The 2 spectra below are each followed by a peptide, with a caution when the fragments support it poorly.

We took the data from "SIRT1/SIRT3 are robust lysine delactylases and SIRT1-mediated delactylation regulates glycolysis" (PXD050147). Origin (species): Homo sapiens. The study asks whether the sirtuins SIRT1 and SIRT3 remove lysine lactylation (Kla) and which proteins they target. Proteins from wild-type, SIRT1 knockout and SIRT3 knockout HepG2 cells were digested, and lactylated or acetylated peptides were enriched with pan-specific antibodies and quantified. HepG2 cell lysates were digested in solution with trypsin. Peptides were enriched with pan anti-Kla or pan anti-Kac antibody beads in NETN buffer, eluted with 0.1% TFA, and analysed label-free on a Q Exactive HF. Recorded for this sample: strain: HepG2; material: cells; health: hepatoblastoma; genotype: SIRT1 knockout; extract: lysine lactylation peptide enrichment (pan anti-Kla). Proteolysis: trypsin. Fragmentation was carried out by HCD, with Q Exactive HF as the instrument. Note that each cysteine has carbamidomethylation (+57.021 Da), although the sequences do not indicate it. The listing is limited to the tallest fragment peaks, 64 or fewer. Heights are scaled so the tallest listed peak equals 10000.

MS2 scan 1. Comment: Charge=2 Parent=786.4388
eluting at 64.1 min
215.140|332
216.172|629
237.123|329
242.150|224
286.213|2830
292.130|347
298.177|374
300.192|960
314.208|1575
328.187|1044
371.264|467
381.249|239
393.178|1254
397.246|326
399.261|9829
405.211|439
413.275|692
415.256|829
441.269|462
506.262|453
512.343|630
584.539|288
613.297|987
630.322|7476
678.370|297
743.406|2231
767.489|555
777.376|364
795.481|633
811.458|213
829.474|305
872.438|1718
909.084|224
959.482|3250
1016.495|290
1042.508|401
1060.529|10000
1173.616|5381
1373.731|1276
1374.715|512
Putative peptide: VVK[+72.0211]ITSEIPQTER (moderate)
Peak assignments:
1060.529 → y(9)
399.261 → b(3)
630.322 → y(5)
1173.616 → y(10)
959.482 → y(8)
286.213 → int. K[+72.0211]I-CO
743.406 → y(6)
314.208 → int. K[+72.0211]I
1373.731 → y(11)
613.297 → y(5)-NH3
300.192 → int. VK[+72.0211]
415.256 → int. K[+72.0211]IT
413.275 → int. VK[+72.0211]I
512.343 → b(4)
371.264 → a(3)
405.211 → y(3)
215.140 → int. IT
397.246 → int. K[+72.0211]IT-H2O
829.474 → b(7)
678.370 → y(11)-H2O++
381.249 → b(3)-H2O
811.458 → b(7)-H2O

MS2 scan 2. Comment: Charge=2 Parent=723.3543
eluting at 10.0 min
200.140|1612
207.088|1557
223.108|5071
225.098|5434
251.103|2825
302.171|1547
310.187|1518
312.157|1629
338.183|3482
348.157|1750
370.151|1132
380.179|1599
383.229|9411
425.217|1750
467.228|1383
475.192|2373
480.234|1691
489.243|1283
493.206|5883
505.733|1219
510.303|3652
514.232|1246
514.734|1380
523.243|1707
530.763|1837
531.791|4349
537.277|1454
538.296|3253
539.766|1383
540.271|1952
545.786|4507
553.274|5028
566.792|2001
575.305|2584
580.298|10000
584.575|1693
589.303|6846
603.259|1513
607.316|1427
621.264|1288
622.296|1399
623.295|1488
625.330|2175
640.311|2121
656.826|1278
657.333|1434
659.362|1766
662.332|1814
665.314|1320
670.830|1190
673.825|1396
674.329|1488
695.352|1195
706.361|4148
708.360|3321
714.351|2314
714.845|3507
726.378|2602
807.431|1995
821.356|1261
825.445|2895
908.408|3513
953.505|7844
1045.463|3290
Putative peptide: VTK[+72.0211]HSTVQHSYS (moderate)
Peak assignments:
580.298 → b(10)-H2O++
383.229 → b(3)-H2O
953.505 → b(8)
589.303 → b(10)++
493.206 → y(4)
225.098 → int. HS
545.786 → b(9)++
510.303 → a(4)
908.408 → y(8)
714.845 → precursor-NH3++
338.183 → int. K[+72.0211]H
708.360 → b(6)-H2O
1045.463 → y(9)
538.296 → b(4)
825.445 → b(7)
251.103 → y(2)-H2O
726.378 → b(6)
475.192 → y(4)-H2O
714.351 → precursor-H2O++
625.330 → b(5)
807.431 → b(7)-H2O
425.217 → int. K[+72.0211]HS
523.243 → y(9)++
207.088 → int. HS-H2O
302.171 → int. TK[+72.0211]
310.187 → int. K[+72.0211]H-CO
603.259 → y(5)-H2O
623.295 → y(10)++
674.329 → y(11)++ M+1
537.277 → b(9)-NH3++
607.316 → b(5)-H2O
673.825 → y(11)++
514.734 → y(9)-H2O++ M+1
665.314 → y(11)-NH3++
621.264 → y(5)
514.232 → y(9)-H2O++
670.830 → b(11)++